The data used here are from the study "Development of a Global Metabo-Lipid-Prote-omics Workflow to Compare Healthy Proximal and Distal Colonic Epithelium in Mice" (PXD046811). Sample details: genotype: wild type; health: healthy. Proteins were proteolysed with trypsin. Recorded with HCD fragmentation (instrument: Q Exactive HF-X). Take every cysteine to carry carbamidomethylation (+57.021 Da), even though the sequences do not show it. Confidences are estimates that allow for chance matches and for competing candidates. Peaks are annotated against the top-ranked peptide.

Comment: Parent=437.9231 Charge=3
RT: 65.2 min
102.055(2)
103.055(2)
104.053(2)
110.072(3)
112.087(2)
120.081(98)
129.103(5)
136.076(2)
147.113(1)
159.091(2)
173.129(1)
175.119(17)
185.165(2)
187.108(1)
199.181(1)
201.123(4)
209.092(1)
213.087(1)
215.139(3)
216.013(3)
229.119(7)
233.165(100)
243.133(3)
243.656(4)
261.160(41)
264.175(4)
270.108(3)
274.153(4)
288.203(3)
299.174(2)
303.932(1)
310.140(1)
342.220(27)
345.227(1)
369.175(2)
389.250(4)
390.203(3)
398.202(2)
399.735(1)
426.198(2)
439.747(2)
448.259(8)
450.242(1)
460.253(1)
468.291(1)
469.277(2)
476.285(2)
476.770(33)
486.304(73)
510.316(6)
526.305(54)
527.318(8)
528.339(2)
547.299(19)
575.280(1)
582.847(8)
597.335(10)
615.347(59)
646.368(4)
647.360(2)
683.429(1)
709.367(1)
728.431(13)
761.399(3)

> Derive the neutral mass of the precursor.
First m/z − 1.00728, then × 3: 1310.747 Da.

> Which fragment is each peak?
* 175.12 = y1
* 264.18 = y4^2
* 683.43 = y6
* 342.22 = y6^2
* 399.74 = y7^2
* 448.26 = y8^2
* 476.77 = y9^2
* 526.31 = y10^2
* 582.85 = y11^2
* 261.16 = b2
* 510.32 = y4-NH3
* 439.75 = y8-NH3^2
* 233.17 = a2
* 213.09 = int(PD)
* 270.11 = int(GPD)
* 369.18 = int(VGPD)
* 112.09 = imm. R-NH3
* 120.08 = imm. F

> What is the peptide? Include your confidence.
FLVGPDGVPVRR, probability 99%

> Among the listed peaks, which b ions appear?
b2.

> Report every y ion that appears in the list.
y1, y4, y6, y7, y8, y9, y10 and y11.